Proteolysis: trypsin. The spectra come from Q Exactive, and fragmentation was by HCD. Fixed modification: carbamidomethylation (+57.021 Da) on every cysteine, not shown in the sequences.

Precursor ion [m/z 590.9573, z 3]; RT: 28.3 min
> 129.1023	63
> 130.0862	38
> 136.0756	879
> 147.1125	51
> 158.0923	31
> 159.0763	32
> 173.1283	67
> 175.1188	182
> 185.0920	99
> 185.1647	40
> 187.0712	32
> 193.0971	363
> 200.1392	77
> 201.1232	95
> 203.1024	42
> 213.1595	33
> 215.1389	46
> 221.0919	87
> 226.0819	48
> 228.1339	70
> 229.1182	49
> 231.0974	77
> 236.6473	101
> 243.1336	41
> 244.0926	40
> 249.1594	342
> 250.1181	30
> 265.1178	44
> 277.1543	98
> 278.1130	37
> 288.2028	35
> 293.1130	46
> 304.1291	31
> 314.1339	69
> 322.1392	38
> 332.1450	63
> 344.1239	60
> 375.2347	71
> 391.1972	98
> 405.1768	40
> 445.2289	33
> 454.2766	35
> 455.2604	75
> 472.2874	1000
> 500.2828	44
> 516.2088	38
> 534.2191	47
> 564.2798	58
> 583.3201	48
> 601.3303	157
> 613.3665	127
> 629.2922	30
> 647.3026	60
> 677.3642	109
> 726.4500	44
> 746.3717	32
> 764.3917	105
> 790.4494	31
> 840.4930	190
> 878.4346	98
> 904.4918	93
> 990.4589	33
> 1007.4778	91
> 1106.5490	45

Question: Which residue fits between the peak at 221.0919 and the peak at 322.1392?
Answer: A residue mass of 101.0477, that of threonine (T), matches the observed gap of 101.0473.

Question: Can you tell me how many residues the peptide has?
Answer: Peptide length = 15 residues.

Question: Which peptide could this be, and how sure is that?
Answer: GYTTEIVENYEPSLR, probability 99%

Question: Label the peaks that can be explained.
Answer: 136.08: Y immonium, 158.09: y1-NH3, 173.13: internal SL-CO, 175.12: y1, 185.09: internal PS, 185.16: internal IV-CO, 193.10: a2, 201.12: internal SL, 203.10: internal TT, 213.16: internal IV, 215.14: internal EI-CO, 221.09: b2, 226.08: internal EN-H2O, 228.13: y4-NH3(2+), 229.12: internal VE, 231.10: internal TE, 236.65: y4(2+), 243.13: internal EI, 244.09: internal EN, 250.12: internal NY-CO, 265.12: internal YT, 278.11: internal NY, 288.20: y2, 293.11: internal YE, 304.13: b3-H2O, 314.13: internal EPS, 322.14: b3, 332.15: internal TTE, 375.23: y3, 405.18: b4-H2O, 445.23: internal TTEI, 454.28: y4-H2O, 455.26: y4-NH3, 472.29: y4, 534.22: b5-H2O, 583.32: y5-H2O, 601.33: y5, 647.30: b6-H2O, 746.37: b7-H2O, 878.43: y7, 1106.55: y9